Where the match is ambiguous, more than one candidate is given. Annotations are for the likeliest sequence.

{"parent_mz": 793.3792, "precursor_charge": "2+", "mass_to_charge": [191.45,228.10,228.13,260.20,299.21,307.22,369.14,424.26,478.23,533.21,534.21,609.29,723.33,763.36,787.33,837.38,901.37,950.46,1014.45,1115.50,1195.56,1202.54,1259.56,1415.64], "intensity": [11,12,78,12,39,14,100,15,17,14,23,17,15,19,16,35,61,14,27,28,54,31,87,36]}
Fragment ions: 787.33 = y6, 901.37 = y7 +N, 1014.45 = y8 +L, 1115.50 = y9 +T, 1202.54 = y10 +S, 1259.56 = y11 +G, 1415.64 = y13 +GV, 228.13 = b3 +AVG, 609.29 = y5-CH4SO, 723.33 = y6-CH4SO, 837.38 = y7-CH4SO, 1195.56 = y11-CH4SO
Best hit: AVGVGSTLNNSEM[Oxidation]YK
Estimated probability: 0.99
Also possible: -
Modified residues: oxidation on M13; Elemental formula: C66H108N18O25S; Mass error: -1.0 ppm; Intensity explained: 62%; Backbone bonds with an ion: 8 of 14; From protein: Transcription factor SPN1 (SPN1, Q06505); Organism: Saccharomyces cerevisiae; Order not shown by the fragments: A1-V2, N10-K15

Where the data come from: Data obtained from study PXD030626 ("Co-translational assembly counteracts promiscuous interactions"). Organism of origin: Saccharomyces cerevisiae. The sample: material: affinity pull-down eluate. Protease used: trypsin. MS/MS acquired on Orbitrap Fusion Lumos. Multiply charged fragments may be listed at their singly charged m/z, since the data were charge-deconvoluted.